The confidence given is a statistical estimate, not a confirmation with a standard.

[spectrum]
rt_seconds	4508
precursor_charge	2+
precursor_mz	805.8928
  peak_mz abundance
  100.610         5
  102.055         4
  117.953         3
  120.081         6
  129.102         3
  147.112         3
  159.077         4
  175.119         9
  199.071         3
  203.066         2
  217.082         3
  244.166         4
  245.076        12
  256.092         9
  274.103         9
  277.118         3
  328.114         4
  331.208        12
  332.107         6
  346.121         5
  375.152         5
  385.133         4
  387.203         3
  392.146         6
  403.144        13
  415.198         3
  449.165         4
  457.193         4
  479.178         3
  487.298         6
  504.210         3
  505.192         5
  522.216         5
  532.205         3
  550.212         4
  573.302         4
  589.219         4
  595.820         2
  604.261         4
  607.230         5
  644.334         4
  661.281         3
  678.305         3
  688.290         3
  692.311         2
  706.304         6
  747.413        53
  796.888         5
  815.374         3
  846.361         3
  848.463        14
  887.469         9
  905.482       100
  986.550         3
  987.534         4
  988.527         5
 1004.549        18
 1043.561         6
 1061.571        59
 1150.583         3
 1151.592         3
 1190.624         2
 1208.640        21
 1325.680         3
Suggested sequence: ASDEFGVGTPYGVGVR [firm]
Formula: C71H107N19O24 | Calculated monoisotopic mass: 1609.7736 Da | Share of listed intensity explained: 84% | Cleavages seen: 11 of 15 | Organism: Marchantia polymorpha | Residues whose order the peaks leave open: A1-S2, P10-Y11, G12-V13, G14-V15
Annotated peaks: 102.06 is immonium E, 120.08 is immonium F, 159.08 is b(2), 175.12 is y(1), 203.07 is internal-SD, 217.08 is internal-DE-CO, 245.08 is internal-DE, 256.09 is b(3)-H2O, 274.10 is b(3), 277.12 is internal-EF, 331.21 is y(3), 332.11 is internal-SDE, 375.15 is a(4), 385.13 is b(4)-H2O, 392.15 is internal-DEF, 403.14 is b(4), 449.17 is internal-DEFG, 479.18 is internal-SDEF, 487.30 is y(5), 522.22 is a(5), 532.21 is b(5)-H2O, 550.21 is b(5), 573.30 is internal-PYGVGV, 589.22 is b(6)-H2O, 595.82 is y(12)-H2O^2, 607.23 is b(6), 678.31 is a(7), 688.29 is b(7)-H2O, 706.30 is b(7), 747.41 is y(7), 796.89 is precursor-H2O^2, 846.36 is b(9)-H2O, 848.46 is y(8), 887.47 is y(9)-H2O, 905.48 is y(9), 1004.55 is y(10), 1043.56 is y(11)-H2O, 1061.57 is y(11), 1190.62 is y(12)-H2O, 1208.64 is y(12)

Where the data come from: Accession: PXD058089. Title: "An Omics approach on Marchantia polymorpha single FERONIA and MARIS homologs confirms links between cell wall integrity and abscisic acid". The sample comes from Marchantia polymorpha. Sample details: run type: fraction series; material: thallus with rhizoids; pooled conditions: Tak-1, Tak-2, Mpfer-1, Mpmri-1; extract: strong cation exchange fractionation; fraction: SCX fraction 6. The protein sample was treated with trypsin for digestion. Measured on Q Exactive Plus (HCD).